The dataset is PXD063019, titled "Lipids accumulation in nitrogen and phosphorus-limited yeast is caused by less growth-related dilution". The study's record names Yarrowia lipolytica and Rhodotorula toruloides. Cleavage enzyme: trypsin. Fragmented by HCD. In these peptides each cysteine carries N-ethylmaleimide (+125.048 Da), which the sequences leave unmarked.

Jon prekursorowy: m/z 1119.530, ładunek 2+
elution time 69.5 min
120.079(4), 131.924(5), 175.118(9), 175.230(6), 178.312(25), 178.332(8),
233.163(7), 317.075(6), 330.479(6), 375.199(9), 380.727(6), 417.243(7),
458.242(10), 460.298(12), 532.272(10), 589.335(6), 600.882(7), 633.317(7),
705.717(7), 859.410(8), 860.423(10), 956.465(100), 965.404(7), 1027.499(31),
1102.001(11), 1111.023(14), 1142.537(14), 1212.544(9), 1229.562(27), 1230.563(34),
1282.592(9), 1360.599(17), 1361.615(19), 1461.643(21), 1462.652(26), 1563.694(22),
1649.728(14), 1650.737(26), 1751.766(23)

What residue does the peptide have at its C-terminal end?
Arginine, symbol R.

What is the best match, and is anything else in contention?
LFGGLTSTTMSDAPPETDIER
Probability: 0.99

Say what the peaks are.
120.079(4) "F immonium", 131.924(5) "unassigned", 175.118(9) "y1", 175.230(6) "unassigned", 178.312(25) "unassigned", 178.332(8) "unassigned",
233.163(7) "a2", 317.075(6) "unassigned", 330.479(6) "unassigned", 375.199(9) "b4", 380.727(6) "unassigned", 417.243(7) "y3",
458.242(10) "unassigned", 460.298(12) "unassigned", 532.272(10) "y4", 589.335(6) "b6", 600.882(7) "unassigned", 633.317(7) "y5",
705.717(7) "unassigned", 859.410(8) "y7", 860.423(10) "unassigned", 956.465(100) "y8", 965.404(7) "unassigned", 1027.499(31) "y9",
1102.001(11) "unassigned", 1111.023(14) "p-NH3++", 1142.537(14) "y10", 1212.544(9) "y11-NH3", 1229.562(27) "y11", 1230.563(34) "y11 iso1",
1282.592(9) "b13", 1360.599(17) "y12", 1361.615(19) "unassigned", 1461.643(21) "y13", 1462.652(26) "y13 iso1", 1563.694(22) "unassigned",
1649.728(14) "y15", 1650.737(26) "y15 iso1", 1751.766(23) "unassigned"